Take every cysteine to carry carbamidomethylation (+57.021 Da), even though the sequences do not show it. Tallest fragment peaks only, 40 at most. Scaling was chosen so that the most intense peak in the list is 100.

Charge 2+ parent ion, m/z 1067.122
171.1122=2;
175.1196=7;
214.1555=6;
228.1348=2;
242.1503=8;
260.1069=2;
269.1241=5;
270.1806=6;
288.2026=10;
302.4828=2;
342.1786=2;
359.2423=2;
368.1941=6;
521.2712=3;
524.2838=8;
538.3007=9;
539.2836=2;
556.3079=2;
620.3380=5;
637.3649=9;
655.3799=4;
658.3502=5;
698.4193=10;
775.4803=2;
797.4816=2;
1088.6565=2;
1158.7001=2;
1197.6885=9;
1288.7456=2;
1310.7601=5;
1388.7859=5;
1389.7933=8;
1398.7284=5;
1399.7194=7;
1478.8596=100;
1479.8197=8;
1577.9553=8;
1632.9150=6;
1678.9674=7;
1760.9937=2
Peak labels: 175.1196 (y1+); 359.2423 (y3+); 698.4193 (y6+); 797.4816 (y7+); 1197.6885 (y11+); 1310.7601 (y12+); 1478.8596 (y14+); 1577.9553 (y15+); 1678.9674 (y16+); 171.1122 (b2+); 270.1806 (b3+); 556.3079 (b6+); 655.3799 (b7+); 538.3007 (b6-H2O+); 539.2836 (b6-NH3+); 637.3649 (b7-H2O+); 342.1786 (internal GVNA)
Possible peptides:
* IGVNATVPAIEASLVPELLAR [0.98]
Elemental formula: C96H165N25O29 | Theoretical neutral mass: 2132.2205 Da | Bonds covered: 11 of 20 | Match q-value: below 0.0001 | Measured neutral mass: 2132.229 Da | Order taken from the database: I1-G2, N4-A5, P8-A9, E11-L14, P16-L18, L19-A20

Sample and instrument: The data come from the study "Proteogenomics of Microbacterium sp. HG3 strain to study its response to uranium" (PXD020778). Taxon: Microbacterium sp. The protein sample was treated with trypsin for digestion. The data come from Q Exactive HF.